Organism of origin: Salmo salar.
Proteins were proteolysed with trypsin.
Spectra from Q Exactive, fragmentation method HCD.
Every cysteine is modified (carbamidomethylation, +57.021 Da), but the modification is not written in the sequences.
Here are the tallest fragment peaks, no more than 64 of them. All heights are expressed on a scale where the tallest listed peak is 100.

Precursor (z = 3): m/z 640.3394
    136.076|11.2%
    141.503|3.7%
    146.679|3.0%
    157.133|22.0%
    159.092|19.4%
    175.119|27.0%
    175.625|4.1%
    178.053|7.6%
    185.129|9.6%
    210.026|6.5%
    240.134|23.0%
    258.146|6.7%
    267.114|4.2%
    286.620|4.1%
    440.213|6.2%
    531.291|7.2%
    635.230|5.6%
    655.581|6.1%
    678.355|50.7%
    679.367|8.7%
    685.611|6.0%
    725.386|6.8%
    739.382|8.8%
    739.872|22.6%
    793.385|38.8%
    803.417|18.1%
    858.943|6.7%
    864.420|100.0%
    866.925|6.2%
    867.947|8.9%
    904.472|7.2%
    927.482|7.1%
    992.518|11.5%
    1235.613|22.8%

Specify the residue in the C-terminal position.
Arginine, i.e. R.

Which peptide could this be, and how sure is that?
LAEKELGWKADFNLER 99%

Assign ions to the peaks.
864.420 = y7, 678.355 = y5, 793.385 = y6, 175.119 = y1, 240.134 = EK-H2O internal, 1235.613 = y10, 157.133 = a2, 159.092 = imm W, 803.417 = y13++, 992.518 = y8, 185.129 = b2, 867.947 = y14++, 739.382 = y12++, 531.291 = y4, 927.482 = b8, 258.146 = EK internal, 858.943 = y14-H2O++

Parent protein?
UDP-glucose 4-epimerase (LOC106578183, A0ABM3EIX7), residues 324 to 339.